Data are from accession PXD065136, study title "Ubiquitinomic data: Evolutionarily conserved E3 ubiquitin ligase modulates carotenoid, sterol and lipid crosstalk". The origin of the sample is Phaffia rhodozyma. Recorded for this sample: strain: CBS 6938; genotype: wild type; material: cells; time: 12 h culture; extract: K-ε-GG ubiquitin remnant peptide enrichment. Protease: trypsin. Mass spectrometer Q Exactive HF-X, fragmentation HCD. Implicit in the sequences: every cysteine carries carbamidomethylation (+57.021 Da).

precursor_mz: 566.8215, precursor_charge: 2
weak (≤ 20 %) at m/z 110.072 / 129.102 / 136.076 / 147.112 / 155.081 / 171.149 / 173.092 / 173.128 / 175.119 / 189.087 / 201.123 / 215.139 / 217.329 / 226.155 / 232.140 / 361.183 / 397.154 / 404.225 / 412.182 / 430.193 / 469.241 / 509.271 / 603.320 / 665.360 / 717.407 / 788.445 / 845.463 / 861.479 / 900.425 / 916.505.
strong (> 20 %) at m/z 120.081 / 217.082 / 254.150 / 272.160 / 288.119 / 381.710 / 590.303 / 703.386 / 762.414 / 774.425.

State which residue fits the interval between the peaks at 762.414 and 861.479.
Difference 99.065, in line with valine (V) (residue mass 99.068).

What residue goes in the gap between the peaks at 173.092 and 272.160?
Measured gap 99.068 versus residue mass 99.068: a match to valine (V).

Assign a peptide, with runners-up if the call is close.
ATVVPGVTNFK
Confidence: confident
Next best: none

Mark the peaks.
m/z 120.08: immonium F
m/z 129.10: y1-H2O
m/z 147.11: y1
m/z 155.08: b2-H2O
m/z 173.09: b2
m/z 173.13: internal TV-CO
m/z 201.12: internal TV
m/z 254.15: b3-H2O
m/z 272.16: b3
m/z 381.71: y7^2+
m/z 469.24: internal PGVTN
m/z 509.27: y4
m/z 665.36: y6
m/z 762.41: y7
m/z 861.48: y8

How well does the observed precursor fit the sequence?
Taking 566.8217 as the calculated m/z, the error equals -0.3 ppm.

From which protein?
60s ribosomal protein l31 (A0A0F7SMD5), residues 164 to 174.